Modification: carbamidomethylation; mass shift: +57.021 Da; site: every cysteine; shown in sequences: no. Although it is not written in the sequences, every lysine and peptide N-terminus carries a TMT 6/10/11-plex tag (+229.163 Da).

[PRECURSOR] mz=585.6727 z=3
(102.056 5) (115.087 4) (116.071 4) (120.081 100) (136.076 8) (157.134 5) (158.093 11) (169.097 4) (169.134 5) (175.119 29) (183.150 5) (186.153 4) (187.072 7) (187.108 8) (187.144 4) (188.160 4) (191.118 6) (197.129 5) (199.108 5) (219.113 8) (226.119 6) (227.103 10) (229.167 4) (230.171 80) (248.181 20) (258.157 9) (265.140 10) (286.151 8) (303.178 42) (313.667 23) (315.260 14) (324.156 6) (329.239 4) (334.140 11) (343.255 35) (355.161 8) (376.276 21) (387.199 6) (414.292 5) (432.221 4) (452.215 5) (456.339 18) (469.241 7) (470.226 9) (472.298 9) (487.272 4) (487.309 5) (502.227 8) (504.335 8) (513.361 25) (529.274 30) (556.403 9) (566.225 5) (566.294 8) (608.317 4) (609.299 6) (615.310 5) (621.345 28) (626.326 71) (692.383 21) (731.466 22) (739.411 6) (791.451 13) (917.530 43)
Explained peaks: 175.119 y1 +R; 303.178 y2 +Q; 432.221 y3 +E; 529.274 y4 +P; 265.140 y4(2+); 626.326 y5 +P; 313.667 y5(2+); 739.411 y6 +L; 343.255 b1 +I; 456.339 b2 +L; 513.361 b3 +G; 731.466 b5 +AF; 917.530 b7 +AD; 158.093 y1-NH3; 286.151 y2-NH3; 608.317 y5-H2O; 609.299 y5-NH3; 315.260 a1; 187.072 internal AD; 191.118 internal AF-CO; 199.108 internal PE-CO; 219.113 internal AF; 227.103 internal PE; 324.156 internal PPE; 334.140 internal FAD; 355.161 internal PEQ; 452.215 internal PPEQ; 102.056 imm E; 120.081 imm F; 230.171 tag ion
Call: ILGAFADVLPPEQR
Conf.: 0.99
Mods: only the fixed ones
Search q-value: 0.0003
Order not fixed by the main ion series: A4-F5, A6-D7

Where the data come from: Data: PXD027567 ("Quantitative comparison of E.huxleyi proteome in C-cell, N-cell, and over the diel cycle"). Sample organism: Emiliania huxleyi. The digestion used trypsin. Spectra were acquired by HCD fragmentation; the instrument was Q Exactive HF.